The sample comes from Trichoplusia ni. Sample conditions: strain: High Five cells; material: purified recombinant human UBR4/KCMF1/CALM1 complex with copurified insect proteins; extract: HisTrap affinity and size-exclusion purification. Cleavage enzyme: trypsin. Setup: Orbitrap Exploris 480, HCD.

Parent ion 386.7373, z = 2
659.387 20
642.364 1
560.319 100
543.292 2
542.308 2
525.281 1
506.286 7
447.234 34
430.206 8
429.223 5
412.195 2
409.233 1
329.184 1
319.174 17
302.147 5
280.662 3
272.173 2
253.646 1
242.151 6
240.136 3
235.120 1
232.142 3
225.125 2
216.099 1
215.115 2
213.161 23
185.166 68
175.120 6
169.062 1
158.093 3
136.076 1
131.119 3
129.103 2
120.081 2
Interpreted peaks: 175.120 (y1); 232.142 (y2); 319.174 (y3); 447.234 (y4); 560.319 (y5); 280.662 (y5^2); 659.387 (y6); 213.161 (b2); 158.093 (y1-17); 215.115 (y2-17); 302.147 (y3-17); 429.223 (y4-18); 430.206 (y4-17); 542.308 (y5-18); 543.292 (y5-17); 642.364 (y6-17); 185.166 (a2); 216.099 (internal-QS); 242.151 (internal-IQ); 329.184 (internal-IQS)
Peptide candidates:
1. LVIQSGR (firm, 99%)
Monoisotopic mass: 771.4603 Da
Error: -0.3 ppm
Matched intensity: 91%
Cleavages seen: 6 of 6
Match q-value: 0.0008
From protein: Chromatin-remodeling complex ATPase chain Iswi isoform X1 (LOC113508326, A0A7E5X3T9)
Observed mass: 771.460 Da